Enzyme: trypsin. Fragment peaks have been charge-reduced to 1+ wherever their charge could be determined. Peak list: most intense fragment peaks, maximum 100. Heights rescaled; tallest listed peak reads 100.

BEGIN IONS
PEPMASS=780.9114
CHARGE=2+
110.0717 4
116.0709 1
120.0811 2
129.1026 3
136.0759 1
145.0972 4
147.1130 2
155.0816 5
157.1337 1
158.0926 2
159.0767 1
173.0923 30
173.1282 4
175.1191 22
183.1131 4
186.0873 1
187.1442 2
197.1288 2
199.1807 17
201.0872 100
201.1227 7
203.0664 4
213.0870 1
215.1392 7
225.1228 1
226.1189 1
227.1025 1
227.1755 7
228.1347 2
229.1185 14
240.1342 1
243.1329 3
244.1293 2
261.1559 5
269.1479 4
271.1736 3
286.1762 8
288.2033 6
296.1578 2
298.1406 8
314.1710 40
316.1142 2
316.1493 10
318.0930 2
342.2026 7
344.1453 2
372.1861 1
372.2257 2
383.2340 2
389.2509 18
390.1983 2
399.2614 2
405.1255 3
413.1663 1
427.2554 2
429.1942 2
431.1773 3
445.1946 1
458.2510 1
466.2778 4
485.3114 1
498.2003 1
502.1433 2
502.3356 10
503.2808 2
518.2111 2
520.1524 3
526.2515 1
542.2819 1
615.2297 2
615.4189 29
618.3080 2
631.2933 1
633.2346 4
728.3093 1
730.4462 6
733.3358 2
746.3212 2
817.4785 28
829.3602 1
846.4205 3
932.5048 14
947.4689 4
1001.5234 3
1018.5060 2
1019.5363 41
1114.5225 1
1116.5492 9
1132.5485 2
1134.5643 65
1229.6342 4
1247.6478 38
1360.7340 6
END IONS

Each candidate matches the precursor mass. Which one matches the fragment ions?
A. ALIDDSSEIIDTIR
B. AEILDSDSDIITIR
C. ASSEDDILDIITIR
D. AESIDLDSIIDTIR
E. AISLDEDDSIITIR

B: AEILDSDSDIITIR. b and y ions that find a matching peak: 4 for A, 16 for B, 7 for C, 8 for D and 7 for E.

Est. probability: 99%
Fragment annotation: 201.0872 (b2) | 1134.5643 (y10) | 1019.5363 (y9) | 314.1710 (b3) | 1247.6478 (y11) | 173.0923 (a2) | 615.4189 (y5) | 817.4785 (y7) | 175.1191 (y1) | 389.2509 (y3) | 199.1807 (internal-IL-CO) | 932.5048 (y8) | 229.1185 (internal-LD) | 502.3356 (y4) | 316.1493 (internal-LDS) | 1116.5492 (y10-H2O) | 298.1406 (internal-LDS-H2O) | 286.1762 (a3) | 227.1755 (internal-IL) | 342.2026 (internal-ILD) | 201.1227 (internal-LD-CO) | 215.1392 (internal-IT) | 288.2033 (y2) | 730.4462 (y6) | 1360.7340 (y12) | 1229.6342 (y11-H2O) | 203.0664 (internal-DS) | 243.1329 (internal-EI) | 1001.5234 (y9-H2O) | 271.1736 (y2-NH3) | 405.1255 (internal-DSDS) | 431.1773 (internal-LDSD) | 296.1578 (b3-H2O) | 372.2257 (y3-NH3) | 158.0926 (y1-NH3) | 187.1442 (internal-IT-CO) | 427.2554 (b4) | 318.0930 (internal-DSD) | 197.1288 (internal-IT-H2O) | 399.2614 (a4) | 542.2819 (b5) | 485.3114 (y4-NH3) | 225.1228 (internal-EI-H2O)